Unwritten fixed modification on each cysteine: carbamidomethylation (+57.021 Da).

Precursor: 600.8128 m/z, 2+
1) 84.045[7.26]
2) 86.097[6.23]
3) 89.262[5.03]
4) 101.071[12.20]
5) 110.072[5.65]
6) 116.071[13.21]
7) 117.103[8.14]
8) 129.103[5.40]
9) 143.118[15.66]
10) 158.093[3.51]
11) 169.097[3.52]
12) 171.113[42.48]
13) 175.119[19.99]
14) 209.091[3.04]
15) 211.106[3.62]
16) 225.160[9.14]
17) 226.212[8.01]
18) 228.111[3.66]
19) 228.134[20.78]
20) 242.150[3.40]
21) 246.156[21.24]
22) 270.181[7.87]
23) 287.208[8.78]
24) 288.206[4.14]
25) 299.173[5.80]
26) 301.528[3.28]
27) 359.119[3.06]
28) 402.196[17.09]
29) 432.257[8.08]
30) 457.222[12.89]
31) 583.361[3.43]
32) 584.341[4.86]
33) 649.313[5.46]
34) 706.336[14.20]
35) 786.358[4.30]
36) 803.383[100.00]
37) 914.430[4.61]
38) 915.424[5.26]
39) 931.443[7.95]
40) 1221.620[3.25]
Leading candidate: VAVQPGGCSGLR - confident, 99%
Formula: C49H85N17O16S; Monoisotopic mass: 1199.6081 Da; Precursor error: +2.5 ppm; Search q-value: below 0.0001; Protein: Iron-sulfur cluster assembly accessory protein (OGH68_09495, A0ABY6I3Z3); Neutral mass: 1199.611 Da; Order not fixed by the main ion series: V1-A2, G7-C8, S9-G10
Peak assignments:
175.119,y1
288.206,y2
432.257,y4
649.313,y6
706.336,y7
803.383,y8
402.196,y8²⁺
931.443,y9
171.113,b2
270.181,b3
158.093,y1-NH3
786.358,y8-NH3
457.222,y9-H2O²⁺
143.118,a2
228.134,internal-VQ
299.173,internal-AVQ
84.045,immonium Q-NH3
86.097,immonium L/I
101.071,immonium Q

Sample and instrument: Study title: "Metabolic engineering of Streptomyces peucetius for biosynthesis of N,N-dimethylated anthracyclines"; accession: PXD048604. The sample comes from Streptomyces peucetius subsp. caesius. The peptides result from digestion with trypsin. Tandem mass spectra were obtained on Q Exactive HF by means of HCD fragmentation.